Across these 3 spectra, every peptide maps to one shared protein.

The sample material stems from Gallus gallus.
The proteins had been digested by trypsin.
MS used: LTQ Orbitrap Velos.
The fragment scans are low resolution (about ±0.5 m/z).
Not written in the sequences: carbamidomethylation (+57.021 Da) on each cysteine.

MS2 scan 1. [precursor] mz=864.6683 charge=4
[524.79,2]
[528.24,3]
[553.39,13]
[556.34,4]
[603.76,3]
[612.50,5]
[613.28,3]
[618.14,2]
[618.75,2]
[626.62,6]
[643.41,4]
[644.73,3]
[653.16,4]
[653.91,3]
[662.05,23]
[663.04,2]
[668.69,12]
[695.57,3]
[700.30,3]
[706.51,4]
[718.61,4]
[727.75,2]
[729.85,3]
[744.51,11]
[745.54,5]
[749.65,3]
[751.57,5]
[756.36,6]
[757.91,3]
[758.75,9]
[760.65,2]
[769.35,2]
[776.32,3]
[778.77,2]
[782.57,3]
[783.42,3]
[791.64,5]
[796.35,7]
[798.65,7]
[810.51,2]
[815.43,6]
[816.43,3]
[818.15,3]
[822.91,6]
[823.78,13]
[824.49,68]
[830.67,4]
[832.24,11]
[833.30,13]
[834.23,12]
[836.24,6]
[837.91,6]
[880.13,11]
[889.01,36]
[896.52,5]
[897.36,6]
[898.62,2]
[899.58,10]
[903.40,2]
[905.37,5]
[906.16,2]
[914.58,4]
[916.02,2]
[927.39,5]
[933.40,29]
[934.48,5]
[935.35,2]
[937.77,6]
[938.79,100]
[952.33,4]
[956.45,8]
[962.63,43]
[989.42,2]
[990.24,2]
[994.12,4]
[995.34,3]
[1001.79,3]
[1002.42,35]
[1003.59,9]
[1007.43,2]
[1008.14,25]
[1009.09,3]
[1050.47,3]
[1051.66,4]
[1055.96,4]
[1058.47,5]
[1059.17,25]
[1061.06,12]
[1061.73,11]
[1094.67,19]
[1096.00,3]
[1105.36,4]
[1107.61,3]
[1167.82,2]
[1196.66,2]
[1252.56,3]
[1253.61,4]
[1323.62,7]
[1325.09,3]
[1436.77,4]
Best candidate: QFCHSGYANGFALKVEPSQFGRDDTALNGIR
Probability correct: 99%
Fragment matches: y6 643.41, y18³⁺ 668.69, y7 744.51, y7+i 745.54, y15²⁺ 823.78, b8-H2O 933.40, b8-H2O+i 934.48, b25³⁺ 938.79, y18²⁺ 1002.42, y29³⁺ 1061.06, b19²⁺ 1061.73

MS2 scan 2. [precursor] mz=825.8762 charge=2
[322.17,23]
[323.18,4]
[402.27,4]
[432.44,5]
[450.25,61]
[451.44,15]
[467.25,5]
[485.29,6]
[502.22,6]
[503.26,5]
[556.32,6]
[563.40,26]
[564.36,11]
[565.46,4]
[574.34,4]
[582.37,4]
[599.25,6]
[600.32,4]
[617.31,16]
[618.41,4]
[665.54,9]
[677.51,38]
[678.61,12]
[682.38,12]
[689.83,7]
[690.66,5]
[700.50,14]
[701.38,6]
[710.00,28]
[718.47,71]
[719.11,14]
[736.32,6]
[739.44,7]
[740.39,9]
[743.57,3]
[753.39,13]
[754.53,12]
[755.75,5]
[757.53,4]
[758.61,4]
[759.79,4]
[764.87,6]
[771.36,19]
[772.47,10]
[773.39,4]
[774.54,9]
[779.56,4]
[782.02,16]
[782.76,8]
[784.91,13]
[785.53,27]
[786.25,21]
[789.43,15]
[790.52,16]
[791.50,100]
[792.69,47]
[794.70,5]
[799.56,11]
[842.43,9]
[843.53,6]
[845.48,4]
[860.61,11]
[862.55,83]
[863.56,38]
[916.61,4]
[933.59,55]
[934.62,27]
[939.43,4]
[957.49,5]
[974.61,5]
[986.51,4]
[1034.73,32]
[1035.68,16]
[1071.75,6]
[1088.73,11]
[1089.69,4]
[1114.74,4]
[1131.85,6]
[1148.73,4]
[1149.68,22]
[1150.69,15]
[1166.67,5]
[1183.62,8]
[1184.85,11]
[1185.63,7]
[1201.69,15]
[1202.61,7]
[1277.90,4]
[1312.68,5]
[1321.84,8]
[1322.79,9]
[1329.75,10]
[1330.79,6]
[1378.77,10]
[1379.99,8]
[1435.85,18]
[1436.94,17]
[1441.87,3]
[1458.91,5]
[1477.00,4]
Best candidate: SQGGGDDTAANNIQFR
Probability correct: 99%
Fragment matches: y2 322.17, y3 450.25, y3+i 451.44, b6-NH3 485.29, b6 502.22, y4 563.40, y4+i 564.36, b7-H2O 599.25, b7 617.31, b7+i 618.41, y5 677.51, y5+i 678.61, y14²⁺ or b8 718.47, b9-H2O 771.36, b9-H2O+i 772.47, y6-NH3 774.54, b9 789.43, y6 791.50, y6+i 792.69, b10-H2O 842.43, y7-NH3 845.48, y7 862.55, y7+i 863.56, y8-NH3 916.61, y8 933.59, y8+i 934.62, b11-NH3 957.49, b11 974.61, y9 1034.73, y9+i 1035.68, y10 1149.68, y10+i 1150.69, b13-H2O 1183.62, b13 1201.69, b13+i 1202.61, b14-NH3 1312.68, y12 1321.84, b14 1329.75, b14+i 1330.79, y13 1378.77, y14 1435.85, y14+i 1436.94

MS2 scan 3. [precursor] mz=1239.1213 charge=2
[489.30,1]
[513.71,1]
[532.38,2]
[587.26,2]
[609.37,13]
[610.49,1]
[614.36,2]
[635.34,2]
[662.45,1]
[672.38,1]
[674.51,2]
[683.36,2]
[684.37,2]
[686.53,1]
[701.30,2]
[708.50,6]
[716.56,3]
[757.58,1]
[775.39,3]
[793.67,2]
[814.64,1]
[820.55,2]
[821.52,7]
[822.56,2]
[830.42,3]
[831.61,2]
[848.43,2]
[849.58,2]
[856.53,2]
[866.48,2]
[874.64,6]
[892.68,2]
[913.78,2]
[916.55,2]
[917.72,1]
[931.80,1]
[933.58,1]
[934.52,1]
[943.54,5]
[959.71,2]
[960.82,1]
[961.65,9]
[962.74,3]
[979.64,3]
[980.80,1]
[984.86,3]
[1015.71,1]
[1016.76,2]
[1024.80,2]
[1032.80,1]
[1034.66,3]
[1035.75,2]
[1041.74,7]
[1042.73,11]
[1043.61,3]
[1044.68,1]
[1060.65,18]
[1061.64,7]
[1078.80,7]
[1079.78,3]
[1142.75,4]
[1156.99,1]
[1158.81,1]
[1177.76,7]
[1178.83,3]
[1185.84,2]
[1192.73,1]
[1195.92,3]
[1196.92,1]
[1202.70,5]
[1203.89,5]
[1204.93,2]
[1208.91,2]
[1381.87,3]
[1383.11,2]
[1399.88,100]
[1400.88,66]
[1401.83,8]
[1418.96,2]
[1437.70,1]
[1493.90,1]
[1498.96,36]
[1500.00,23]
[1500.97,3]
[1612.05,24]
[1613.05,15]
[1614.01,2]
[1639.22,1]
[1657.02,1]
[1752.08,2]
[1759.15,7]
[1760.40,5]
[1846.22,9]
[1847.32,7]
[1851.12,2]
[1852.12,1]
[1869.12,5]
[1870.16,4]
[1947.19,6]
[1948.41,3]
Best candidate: WGTWTSFLVCPTGYLVSFSLR
Probability correct: 98%
Fragment matches: y5 609.37, y5+i 610.49, b5-H2O 614.36, y6 708.50, y7 821.52, y7+i 822.56, b7-H2O 848.43, b8-H2O 961.65, b8-H2O+i 962.74, b8 979.64, b8+i 980.80, y8 984.86, y9 1041.74, b9-H2O 1060.65, b9 1078.80, b9+i 1079.78, y10 1142.75, y12-H2O 1381.87, y12 1399.88, y12+i 1400.88, b13 1493.90, y13 1498.96, y13+i 1500.00, y14 1612.05, y14+i 1613.05, y15 1759.15, y16 1846.22, y16+i 1847.32, b16 1869.12, b16+i 1870.16, y17 1947.19

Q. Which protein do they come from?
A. Vitelline membrane outer layer protein 1 (VMO1, P41366).

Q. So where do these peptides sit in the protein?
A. QFCHSGYANGFALKVEPSQFGRDDTALNGIR (44-74), WGTWTSFLVCPTGYLVSFSLR (90-110), SQGGGDDTAANNIQFR (114-129).

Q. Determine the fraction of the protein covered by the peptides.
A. 68 of its 183 residues (37%).